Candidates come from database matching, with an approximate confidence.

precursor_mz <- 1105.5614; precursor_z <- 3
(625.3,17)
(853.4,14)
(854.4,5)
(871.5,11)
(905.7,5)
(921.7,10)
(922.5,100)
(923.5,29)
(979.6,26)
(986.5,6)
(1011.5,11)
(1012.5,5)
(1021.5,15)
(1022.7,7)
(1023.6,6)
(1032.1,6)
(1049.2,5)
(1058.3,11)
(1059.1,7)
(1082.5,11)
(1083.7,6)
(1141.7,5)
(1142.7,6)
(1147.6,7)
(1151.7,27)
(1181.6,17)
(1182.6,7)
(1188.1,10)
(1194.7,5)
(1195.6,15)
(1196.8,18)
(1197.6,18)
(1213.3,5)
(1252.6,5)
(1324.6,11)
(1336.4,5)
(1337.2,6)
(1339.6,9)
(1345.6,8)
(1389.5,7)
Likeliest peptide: [TMTpro]-NFSSISAALEDSQSSFSAC[Carbamidomethyl]VPSLSSK[TMTpro]
Assignment confidence: strong, 90%
Calculated mass: 3313.6633 Da
Error: -0.3 ppm
Explained intensity: 74%
Neutral mass: 3313.662 Da
Interpreted peaks:
(625.3,17) = y3
(853.4,14) = b5
(854.4,5) = b5 M+1
(871.5,11) = b14(2+)
(905.7,5) = ?
(921.7,10) = ?
(922.5,100) = y6
(923.5,29) = y6 M+1
(979.6,26) = b16-18(2+)
(986.5,6) = ?
(1011.5,11) = b7
(1012.5,5) = b7 M+1
(1021.5,15) = y7
(1022.7,7) = y7 M+1
(1023.6,6) = ?
(1032.1,6) = b17(2+)
(1049.2,5) = ?
(1058.3,11) = ?
(1059.1,7) = ?
(1082.5,11) = b8
(1083.7,6) = b8 M+1
(1141.7,5) = ?
(1142.7,6) = ?
(1147.6,7) = b19(2+)
(1151.7,27) = ?
(1181.6,17) = y8
(1182.6,7) = y8 M+1
(1188.1,10) = y20(2+) or b20-18(2+)
(1194.7,5) = ?
(1195.6,15) = b9
(1196.8,18) = b20(2+)
(1197.6,18) = ?
(1213.3,5) = ?
(1252.6,5) = y9
(1324.6,11) = b10
(1336.4,5) = ?
(1337.2,6) = ?
(1339.6,9) = y10
(1345.6,8) = b23(2+)
(1389.5,7) = ?

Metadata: Organism of origin: Homo sapiens. Retina punches were lysed in SDS/TEAB by bead beating and sonication, then S-Trap trypsin digested and TMTpro 16-plex labelled. The mixture was split into 20 online high-pH fractions, then run on low-pH 140-min RP LC on an Orbitrap Eclipse with SPS-MS3. The sample: material: retina (macular punch inferior to fovea); mixed in multiplex: post-mortem interval 12 h and 18 h, 7 donors; fraction: high pH fraction 31% acetonitrile. The digestion used trypsin. Instrument = Orbitrap Eclipse; fragmentation = CID. MS2 resolution: low (0.5 m/z tolerance).